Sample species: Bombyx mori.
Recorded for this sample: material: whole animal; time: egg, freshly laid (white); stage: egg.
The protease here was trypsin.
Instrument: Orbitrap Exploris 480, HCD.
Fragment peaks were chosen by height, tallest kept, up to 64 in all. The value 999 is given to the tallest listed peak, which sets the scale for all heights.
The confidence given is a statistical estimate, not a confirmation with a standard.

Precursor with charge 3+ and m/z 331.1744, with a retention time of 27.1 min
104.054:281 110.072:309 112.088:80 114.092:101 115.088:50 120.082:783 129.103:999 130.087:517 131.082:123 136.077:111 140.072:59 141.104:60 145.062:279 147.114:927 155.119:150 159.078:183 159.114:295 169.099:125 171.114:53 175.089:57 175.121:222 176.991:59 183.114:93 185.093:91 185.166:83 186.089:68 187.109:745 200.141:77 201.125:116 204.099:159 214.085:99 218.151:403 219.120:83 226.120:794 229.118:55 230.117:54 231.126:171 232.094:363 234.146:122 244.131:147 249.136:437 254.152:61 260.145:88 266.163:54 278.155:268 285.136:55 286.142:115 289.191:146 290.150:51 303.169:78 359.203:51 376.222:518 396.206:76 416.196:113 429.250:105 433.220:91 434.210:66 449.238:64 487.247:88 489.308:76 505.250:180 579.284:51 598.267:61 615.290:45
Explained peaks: 129.103 is y1-H2O; 147.114 is y1; 120.082 is imm. F; 130.087 is y1-NH3; 249.136 is b2-NH3; 110.072 is imm. H; 104.054 is imm. M; 278.155 is y2; 396.206 is b3-NH3; 598.267 is b5-NH3; 266.163 is b2; 579.284 is y5; 615.290 is b5
Hits:
- KHFSDVMK [99%]
Modifications: none; Bond coverage: 5 of 7; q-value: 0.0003; Taxon: Bombyx mori; Precursor neutral mass: 990.501 Da; Stretches of unproven order: K1-H2, S4-D5
Probably mixed in: KMSSALSAAK (3+), giving 218.151 is y2; 260.145 is b2; 289.191 is y3; 376.222 is y4; 434.210 is b4; 489.308 is y5; 505.250 is b5